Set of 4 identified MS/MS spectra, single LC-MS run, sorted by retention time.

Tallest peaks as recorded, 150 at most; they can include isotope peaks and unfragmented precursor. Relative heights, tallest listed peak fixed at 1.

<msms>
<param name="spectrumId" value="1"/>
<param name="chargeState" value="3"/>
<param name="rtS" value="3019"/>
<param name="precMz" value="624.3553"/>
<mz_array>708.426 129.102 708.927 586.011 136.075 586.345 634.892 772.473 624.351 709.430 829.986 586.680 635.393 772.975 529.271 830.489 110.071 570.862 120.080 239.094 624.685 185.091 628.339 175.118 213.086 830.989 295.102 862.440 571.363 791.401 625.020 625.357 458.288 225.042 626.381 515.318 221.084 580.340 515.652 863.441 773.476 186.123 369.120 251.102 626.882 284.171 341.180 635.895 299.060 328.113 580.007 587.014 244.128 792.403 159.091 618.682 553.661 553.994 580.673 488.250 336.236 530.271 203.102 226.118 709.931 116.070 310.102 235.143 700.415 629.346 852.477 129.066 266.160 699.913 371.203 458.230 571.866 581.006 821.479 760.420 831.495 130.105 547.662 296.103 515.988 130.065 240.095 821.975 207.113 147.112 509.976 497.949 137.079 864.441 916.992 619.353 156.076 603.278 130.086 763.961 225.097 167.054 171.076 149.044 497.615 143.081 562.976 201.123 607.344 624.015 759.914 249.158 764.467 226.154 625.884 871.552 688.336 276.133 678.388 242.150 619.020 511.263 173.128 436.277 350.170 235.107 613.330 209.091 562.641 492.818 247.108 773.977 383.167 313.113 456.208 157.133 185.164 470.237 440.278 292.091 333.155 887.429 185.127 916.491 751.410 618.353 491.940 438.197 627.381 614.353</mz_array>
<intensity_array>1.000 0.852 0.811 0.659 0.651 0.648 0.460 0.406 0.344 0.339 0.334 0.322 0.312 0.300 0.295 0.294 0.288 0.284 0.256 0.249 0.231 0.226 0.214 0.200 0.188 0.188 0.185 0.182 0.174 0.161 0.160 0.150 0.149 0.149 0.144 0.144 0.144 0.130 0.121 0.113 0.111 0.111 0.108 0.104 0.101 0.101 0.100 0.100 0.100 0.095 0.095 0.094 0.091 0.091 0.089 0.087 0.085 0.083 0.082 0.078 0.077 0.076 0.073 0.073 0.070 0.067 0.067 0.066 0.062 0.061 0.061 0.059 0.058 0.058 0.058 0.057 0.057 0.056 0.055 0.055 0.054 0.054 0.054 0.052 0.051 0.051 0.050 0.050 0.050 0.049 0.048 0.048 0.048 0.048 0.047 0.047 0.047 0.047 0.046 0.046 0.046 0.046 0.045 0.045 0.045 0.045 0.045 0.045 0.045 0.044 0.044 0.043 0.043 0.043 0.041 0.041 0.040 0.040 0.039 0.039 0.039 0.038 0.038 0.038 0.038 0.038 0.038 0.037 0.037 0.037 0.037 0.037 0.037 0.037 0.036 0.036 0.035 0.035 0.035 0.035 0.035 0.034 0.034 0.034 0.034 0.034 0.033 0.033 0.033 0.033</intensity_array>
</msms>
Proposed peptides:
1) DPDKFQGVIAELKVRR [firm]
Formula: C83H139N25O24; Precursor error: +0.8 ppm; Cleavages seen: 10 of 15; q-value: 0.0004
Assigned peaks: Imm-F = 120.08 | y1 = 175.12 | a2 = 185.09 | b2 = 213.09 | b3-18 = 310.10 | b3 = 328.11 | FQG internal = 333.16 | y5^2 = 336.24 | PDK internal = 341.18 | y7^2 = 436.28 | b4-18 = 438.20 | b4 = 456.21 | PDKF internal = 488.25 | y8^2 = 492.82 | y13^3 = 515.32 | y13^3 isotope = 515.65 | y13^3 2nd isotope = 515.99 | y14^3 = 553.66 | y14^3 isotope = 553.99 | y10^2 = 570.86 | y10^2 isotope = 571.36 | y10^2 2nd isotope = 571.87 | y15^3 = 586.01 | y15^3 isotope = 586.35 | y15^3 2nd isotope = 586.68 | y15^3 3rd isotope = 587.01 | b5 = 603.28 | p-18^3 = 618.35 | p-17^3 = 618.68 | p-17^3 isotope = 619.02 | p-17^3 2nd isotope = 619.35 | p^3 = 624.35 | p^3 isotope = 624.69 | p^3 2nd isotope = 625.02 | p^3 3rd isotope = 625.36 | y11-17^2 = 626.38 | y11-17^2 isotope = 626.88 | y11-17^2 2nd isotope = 627.38 | y11^2 = 634.89 | y11^2 isotope = 635.39 | y11^2 2nd isotope = 635.90 | y12-17^2 = 699.91 | y12-17^2 isotope = 700.42 | y12^2 = 708.43 | y12^2 isotope = 708.93 | y12^2 2nd isotope = 709.43 | y12^2 3rd isotope = 709.93 | y13-17^2 = 763.96 | y13-17^2 isotope = 764.47 | y13^2 = 772.47 | y13^2 isotope = 772.98 | y13^2 2nd isotope = 773.48 | y13^2 3rd isotope = 773.98 | y14-17^2 = 821.48 | y14-17^2 isotope = 821.98 | y14^2 = 829.99 | y14^2 isotope = 830.49 | y14^2 2nd isotope = 830.99 | y14^2 3rd isotope = 831.50 | y7 = 871.55 | b8 = 887.43

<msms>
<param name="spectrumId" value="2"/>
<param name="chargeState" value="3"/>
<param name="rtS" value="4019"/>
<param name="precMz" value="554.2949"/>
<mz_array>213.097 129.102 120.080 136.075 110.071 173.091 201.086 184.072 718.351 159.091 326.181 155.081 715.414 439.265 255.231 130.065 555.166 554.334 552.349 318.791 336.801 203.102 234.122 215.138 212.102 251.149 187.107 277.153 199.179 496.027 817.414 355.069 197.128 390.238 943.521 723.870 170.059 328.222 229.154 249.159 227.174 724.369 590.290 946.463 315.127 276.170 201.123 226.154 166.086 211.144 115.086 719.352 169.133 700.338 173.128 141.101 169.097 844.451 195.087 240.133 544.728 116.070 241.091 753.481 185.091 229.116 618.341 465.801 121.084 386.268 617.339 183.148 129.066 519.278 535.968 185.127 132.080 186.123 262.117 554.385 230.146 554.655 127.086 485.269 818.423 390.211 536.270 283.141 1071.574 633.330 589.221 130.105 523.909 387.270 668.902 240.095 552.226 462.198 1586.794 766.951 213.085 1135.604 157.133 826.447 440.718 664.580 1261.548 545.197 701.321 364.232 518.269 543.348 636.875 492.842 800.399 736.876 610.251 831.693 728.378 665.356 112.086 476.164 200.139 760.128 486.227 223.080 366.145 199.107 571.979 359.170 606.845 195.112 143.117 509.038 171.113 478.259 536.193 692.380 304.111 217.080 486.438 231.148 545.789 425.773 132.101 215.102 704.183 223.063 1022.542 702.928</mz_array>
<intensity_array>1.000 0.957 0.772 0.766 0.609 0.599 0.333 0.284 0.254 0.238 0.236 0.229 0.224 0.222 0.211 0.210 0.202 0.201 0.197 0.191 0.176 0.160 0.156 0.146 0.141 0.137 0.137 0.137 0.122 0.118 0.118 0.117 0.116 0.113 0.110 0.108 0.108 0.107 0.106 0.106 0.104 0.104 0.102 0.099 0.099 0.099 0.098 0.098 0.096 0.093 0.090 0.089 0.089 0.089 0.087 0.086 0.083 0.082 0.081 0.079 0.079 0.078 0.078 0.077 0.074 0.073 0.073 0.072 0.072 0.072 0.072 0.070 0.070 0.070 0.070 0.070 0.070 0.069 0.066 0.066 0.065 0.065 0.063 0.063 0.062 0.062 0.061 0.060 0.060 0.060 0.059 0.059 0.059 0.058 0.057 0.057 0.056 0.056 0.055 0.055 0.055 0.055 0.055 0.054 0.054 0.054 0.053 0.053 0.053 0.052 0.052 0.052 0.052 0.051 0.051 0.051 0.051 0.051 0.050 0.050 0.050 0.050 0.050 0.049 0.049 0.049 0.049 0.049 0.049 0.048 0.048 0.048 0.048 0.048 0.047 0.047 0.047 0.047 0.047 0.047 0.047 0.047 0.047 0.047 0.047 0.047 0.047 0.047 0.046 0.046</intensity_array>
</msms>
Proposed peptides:
1) AENFKQVEYLLIHG [firm]
Formula: C77H117N19O22; Precursor error: +0.5 ppm; Cleavages seen: 11 of 13; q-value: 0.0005
Assigned peaks: Imm-H = 110.07 | Imm-F = 120.08 | Imm-F isotope = 121.08 | Imm-Y = 136.08 | a2 = 173.09 | y2-18 = 195.09 | LL-28 internal = 199.18 | b2 = 201.09 | VE-28 internal = 201.12 | y2 = 213.10 | LL internal = 227.17 | VE internal = 229.12 | NF-28 internal = 234.12 | YL-28 internal = 249.16 | IH internal = 251.15 | NF internal = 262.12 | FK internal = 276.17 | YL internal = 277.15 | b3 = 315.13 | y3 = 326.18 | LIH internal = 364.23 | NFK internal = 390.21 | YLL internal = 390.24 | y4 = 439.27 | b4 = 462.20 | KQVE internal = 485.27 | NFKQ internal = 518.27 | EYLL internal = 519.28 | y5 = 552.35 | b5 = 590.29 | y11-17^2 = 665.36 | b6-18 = 700.34 | b6-17 = 701.32 | y6 = 715.41 | b6 = 718.35 | b6 isotope = 719.35 | b7-17 = 800.40 | b7 = 817.41 | b7 isotope = 818.42 | y7-18 = 826.45 | y7 = 844.45 | y8 = 943.52 | b8 = 946.46 | y9 = 1071.57

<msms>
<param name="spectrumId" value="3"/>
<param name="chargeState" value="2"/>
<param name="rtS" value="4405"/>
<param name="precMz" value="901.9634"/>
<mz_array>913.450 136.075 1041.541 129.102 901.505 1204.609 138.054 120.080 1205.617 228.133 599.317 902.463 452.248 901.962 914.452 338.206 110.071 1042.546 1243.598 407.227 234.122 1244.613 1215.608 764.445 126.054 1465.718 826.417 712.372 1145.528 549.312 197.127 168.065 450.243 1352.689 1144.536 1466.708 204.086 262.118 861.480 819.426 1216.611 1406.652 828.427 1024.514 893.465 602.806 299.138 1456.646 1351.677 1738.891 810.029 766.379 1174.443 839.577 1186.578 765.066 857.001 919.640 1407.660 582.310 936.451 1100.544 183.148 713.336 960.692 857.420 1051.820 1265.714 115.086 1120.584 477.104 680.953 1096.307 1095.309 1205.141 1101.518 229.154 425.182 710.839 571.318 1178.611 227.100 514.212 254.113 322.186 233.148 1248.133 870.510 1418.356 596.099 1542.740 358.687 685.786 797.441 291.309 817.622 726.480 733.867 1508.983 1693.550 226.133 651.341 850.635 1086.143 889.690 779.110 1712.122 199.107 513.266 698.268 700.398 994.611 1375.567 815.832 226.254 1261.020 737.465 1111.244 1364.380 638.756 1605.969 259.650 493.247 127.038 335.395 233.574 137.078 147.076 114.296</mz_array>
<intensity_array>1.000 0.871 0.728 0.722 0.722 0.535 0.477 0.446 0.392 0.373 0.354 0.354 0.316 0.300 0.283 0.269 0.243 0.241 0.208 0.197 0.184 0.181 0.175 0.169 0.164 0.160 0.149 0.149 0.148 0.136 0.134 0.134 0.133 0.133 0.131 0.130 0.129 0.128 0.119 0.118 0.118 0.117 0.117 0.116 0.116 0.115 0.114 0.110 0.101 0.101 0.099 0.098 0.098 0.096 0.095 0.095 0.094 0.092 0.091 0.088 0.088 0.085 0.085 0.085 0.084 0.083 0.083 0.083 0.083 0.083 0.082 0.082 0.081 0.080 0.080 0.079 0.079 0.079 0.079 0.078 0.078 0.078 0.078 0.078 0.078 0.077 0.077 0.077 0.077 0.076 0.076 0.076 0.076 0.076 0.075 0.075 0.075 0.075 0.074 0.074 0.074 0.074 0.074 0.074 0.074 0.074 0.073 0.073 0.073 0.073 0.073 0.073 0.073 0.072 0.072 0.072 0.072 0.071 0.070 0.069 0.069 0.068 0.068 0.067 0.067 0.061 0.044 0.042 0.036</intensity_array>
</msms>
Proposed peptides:
1) (pyro)-QIINFYKSNYVQRF [firm]
Formula: C86H123N21O22; Precursor error: -1.6 ppm; Cleavages seen: 11 of 13; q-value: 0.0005
Assigned peaks: Imm-F = 120.08 | Imm-Y = 136.08 | Imm-Y isotope = 137.08 | a2 = 197.13 | IN internal = 228.13 | NF-28 internal = 234.12 | NF internal = 262.12 | y2 = 322.19 | b3 = 338.21 | NFY internal = 425.18 | y3 = 450.24 | b4 = 452.25 | y4 = 549.31 | a5 = 571.32 | b5 = 599.32 | y9^2 = 602.81 | y5 = 712.37 | b13^2 = 819.43 | y6 = 826.42 | p^2 = 901.96 | p^2 isotope = 902.46 | y7 = 913.45 | y7 isotope = 914.45 | y8-17 = 1024.51 | y8 = 1041.54 | y8 isotope = 1042.55 | y9 = 1204.61 | y9 isotope = 1205.62 | y10 = 1351.68 | y10 isotope = 1352.69 | y11 = 1465.72

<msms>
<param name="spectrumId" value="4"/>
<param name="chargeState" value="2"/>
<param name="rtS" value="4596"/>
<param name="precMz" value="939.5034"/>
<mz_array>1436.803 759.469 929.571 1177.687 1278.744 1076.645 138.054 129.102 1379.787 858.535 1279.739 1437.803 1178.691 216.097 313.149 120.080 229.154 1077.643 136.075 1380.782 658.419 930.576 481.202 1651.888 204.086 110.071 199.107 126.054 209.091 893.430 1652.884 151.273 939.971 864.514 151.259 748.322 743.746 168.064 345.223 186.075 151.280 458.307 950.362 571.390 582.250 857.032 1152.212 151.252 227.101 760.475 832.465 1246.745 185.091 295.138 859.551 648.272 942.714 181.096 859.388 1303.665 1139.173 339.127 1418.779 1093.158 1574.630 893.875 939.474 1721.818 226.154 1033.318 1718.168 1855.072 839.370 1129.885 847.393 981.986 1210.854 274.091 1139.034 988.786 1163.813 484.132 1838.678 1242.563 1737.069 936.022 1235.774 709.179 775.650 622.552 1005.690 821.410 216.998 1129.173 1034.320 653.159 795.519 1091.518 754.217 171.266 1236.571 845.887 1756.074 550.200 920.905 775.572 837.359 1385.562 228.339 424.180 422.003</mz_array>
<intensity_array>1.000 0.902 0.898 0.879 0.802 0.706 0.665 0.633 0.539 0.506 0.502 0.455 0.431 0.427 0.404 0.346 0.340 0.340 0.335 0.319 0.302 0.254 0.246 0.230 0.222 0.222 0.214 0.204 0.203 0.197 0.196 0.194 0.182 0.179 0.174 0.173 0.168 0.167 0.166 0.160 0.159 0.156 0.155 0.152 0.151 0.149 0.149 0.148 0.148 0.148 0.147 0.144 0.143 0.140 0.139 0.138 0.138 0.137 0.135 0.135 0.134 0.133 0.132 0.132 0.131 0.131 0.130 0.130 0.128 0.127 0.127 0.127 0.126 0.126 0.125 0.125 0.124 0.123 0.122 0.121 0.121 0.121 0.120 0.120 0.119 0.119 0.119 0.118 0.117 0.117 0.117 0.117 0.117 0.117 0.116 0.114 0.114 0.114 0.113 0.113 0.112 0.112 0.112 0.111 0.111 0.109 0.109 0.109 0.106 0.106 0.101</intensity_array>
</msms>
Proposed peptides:
1) EPSQGTTTFAVTSILRVA [firm]
Formula: C82H136N22O28; Precursor error: +1.5 ppm; Cleavages seen: 13 of 17; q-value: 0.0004
Assigned peaks: Imm-F = 120.08 | PS internal = 185.09 | a2 = 199.11 | b2-18 = 209.09 | SQ internal = 216.10 | b2 = 227.10 | PSQ-18 internal = 295.14 | PSQ internal = 313.15 | y3 = 345.22 | b4-18 = 424.18 | y4 = 458.31 | b5-18 = 481.20 | y5 = 571.39 | b6-18 = 582.25 | y6 = 658.42 | y7 = 759.47 | y7 isotope = 760.48 | y8 = 858.54 | y9 = 929.57 | y9 isotope = 930.58 | y10 = 1076.65 | y10 isotope = 1077.64 | y11 = 1177.69 | y11 isotope = 1178.69 | y12 = 1278.74 | y12 isotope = 1279.74 | y13 = 1379.79 | y13 isotope = 1380.78 | y14-18 = 1418.78 | y14 = 1436.80 | y14 isotope = 1437.80 | y16 = 1651.89 | y16 isotope = 1652.88

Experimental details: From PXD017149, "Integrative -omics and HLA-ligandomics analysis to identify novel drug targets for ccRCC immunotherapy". The biological material was derived from Homo sapiens. Conditions of this sample: material: tumor tissue; clinical group: clear cell renal cell carcinoma; extract: HLA class II peptides (Tü39 and L243 immunoprecipitation). The samples were not digested with a protease. Fragment spectra were generated by HCD and measured on LTQ Orbitrap.